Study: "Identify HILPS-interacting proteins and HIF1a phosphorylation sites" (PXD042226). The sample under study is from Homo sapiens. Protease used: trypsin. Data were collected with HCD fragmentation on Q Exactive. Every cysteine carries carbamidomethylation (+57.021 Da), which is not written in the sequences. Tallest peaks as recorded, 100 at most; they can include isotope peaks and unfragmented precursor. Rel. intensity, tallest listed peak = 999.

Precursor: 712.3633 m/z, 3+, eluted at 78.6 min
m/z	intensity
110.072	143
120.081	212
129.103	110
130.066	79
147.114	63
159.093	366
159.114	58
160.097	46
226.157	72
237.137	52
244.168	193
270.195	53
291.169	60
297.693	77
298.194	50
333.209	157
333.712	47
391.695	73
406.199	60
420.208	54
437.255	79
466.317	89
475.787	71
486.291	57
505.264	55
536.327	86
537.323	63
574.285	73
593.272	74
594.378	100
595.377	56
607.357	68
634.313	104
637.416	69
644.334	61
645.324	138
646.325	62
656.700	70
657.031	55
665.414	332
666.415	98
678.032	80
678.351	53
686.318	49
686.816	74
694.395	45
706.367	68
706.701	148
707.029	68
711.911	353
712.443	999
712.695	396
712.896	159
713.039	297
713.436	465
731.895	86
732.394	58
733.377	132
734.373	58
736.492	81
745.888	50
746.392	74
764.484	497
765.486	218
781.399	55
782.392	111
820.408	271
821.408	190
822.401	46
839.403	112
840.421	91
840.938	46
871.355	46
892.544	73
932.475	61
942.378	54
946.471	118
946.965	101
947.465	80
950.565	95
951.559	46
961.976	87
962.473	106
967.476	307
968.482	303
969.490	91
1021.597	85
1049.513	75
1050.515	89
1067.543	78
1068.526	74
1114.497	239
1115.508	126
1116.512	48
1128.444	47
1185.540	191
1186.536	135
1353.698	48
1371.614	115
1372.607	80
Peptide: RIPVQAVWAGW[Dioxidation]GHASENPK
Certainty: 90%
Alternative assignments: none
Modified residues: dioxidation on W11; Formula: C96H143N29O27; Mass error: -1.3 ppm; Cleavages seen: 13 of 18; Residues whose order the peaks leave open: R1-I2, P3-V4, G10-W11, S15-N17
Interpreted peaks:
- y1 +K, 147.114
- y2 +P, 244.168
- y5 +SEN, 574.285
- y6 +A, 645.324
- y7 +H, 782.392
- y7(2+), 391.695
- y8 +G, 839.403
- y8(2+), 420.208
- y10 +GW[Dioxidation], 1114.497
- y11 +A, 1185.540
- y11(2+), 593.272
- y12 +W, 1371.614
- y12(2+), 686.318
- b2 +RI, 270.195
- b4 +PV, 466.317
- b5 +Q, 594.378
- b5(2+), 297.693
- b6 +A, 665.414
- b6(2+), 333.209
- b7 +V, 764.484
- b8 +W, 950.565
- b8(2+), 475.787
- b9 +A, 1021.597
- b12 +GW[Dioxidation]G, 1353.698
- b13(2+) +H, 745.888
- b14(2+) +A, 781.399
- b17(2+) +SEN, 946.471
- y1-H2O, 129.103
- y2-H2O, 226.157
- a6, 637.416
- a7, 736.492
- p-H2O(3+), 706.367
- p-NH3(3+), 706.701
- immonium H, 110.072
- immonium W, 159.093
- immonium W isotope, 160.097
- b5(2+) isotope, 298.194
- b6(2+) isotope, 333.712
- b5 isotope, 595.377
- y6 isotope, 646.325
- b6 isotope, 666.415
- y12(2+) isotope, 686.816
- p-NH3(3+) isotope, 707.029
- b13(2+) isotope, 746.392
- b7 isotope, 765.486
- b17(2+) isotope, 946.965
- b17(2+) 2nd isotope, 947.465
- y10 isotope, 1115.508
- y10 2nd isotope, 1116.512
- y11 isotope, 1186.536
- y12 isotope, 1372.607